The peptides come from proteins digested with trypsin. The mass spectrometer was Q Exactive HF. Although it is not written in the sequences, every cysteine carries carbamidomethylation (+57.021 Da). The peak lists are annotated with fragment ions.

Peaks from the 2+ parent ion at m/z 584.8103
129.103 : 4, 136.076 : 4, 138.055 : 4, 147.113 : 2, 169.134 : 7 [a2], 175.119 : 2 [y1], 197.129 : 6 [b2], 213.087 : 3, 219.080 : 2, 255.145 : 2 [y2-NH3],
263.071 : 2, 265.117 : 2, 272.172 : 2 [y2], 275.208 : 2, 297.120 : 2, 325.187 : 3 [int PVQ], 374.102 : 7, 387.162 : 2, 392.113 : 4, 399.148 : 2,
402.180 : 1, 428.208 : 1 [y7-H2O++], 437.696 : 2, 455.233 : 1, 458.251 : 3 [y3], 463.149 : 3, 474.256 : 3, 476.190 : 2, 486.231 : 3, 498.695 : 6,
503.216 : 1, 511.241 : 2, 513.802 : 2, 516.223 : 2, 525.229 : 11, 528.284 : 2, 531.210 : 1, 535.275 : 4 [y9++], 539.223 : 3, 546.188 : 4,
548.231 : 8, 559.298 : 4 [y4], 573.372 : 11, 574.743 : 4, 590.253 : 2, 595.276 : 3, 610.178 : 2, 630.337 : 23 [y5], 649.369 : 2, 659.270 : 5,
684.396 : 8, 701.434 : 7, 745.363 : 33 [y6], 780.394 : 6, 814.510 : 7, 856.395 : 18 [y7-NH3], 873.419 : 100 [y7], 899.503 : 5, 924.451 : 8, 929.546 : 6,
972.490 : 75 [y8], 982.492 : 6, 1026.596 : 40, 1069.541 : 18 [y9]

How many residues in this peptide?
Residue count: 10.

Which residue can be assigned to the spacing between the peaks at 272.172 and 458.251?
The step is 186.079; tryptophan (W) has residue mass 186.079 and matches it.

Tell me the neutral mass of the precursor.
A neutral mass of 1167.606 Da follows from (m/z − 1.00728) × 2.

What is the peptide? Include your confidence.
VPVQDATWPR
Confidence: 99%
Runners-up: none found

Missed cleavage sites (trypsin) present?
No, none.